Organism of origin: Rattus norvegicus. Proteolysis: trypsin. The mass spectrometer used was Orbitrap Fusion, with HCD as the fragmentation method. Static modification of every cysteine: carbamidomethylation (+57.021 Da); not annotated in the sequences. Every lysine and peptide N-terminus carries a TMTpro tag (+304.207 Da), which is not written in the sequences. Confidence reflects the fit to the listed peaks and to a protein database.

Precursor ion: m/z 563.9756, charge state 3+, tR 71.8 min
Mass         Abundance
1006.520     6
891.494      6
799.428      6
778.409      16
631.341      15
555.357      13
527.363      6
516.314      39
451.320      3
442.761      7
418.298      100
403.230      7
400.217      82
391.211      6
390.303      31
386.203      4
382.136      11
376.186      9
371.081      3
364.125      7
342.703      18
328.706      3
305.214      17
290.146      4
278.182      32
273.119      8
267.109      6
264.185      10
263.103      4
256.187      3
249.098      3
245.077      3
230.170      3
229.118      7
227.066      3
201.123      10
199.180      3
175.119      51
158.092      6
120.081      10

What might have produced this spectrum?
IHEDIFDIIDR
Conf.: confident, 99%

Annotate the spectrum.
120.081 imm F, 158.092 y_1-NH3, 175.119 y_1, 201.123 int(DI-CO), 227.066 int(ED-H2O), 229.118 int(DI), 245.077 int(ED), 249.098 int(HE-H2O), 263.103 int(FD), 267.109 int(HE), 273.119 y_2-NH3, 278.182 b_2 2+, 290.146 y_2, 305.214 whole tag, 342.703 b_3 2+, 364.125 int(HED-H2O), 376.186 int(DIF), 382.136 int(HED), 386.203 y_3-NH3, 390.303 a_1, 391.211 b_4-H2O 2+, 400.217 b_4 2+, 403.230 y_3, 418.298 b_1, 516.314 y_4, 527.363 a_2, 555.357 b_2, 631.341 y_5, 778.409 y_6, 799.428 b_4, 891.494 y_7, 1006.520 y_8

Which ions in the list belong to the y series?
y1, y2, y3, y4, y5, y6, y7 and y8.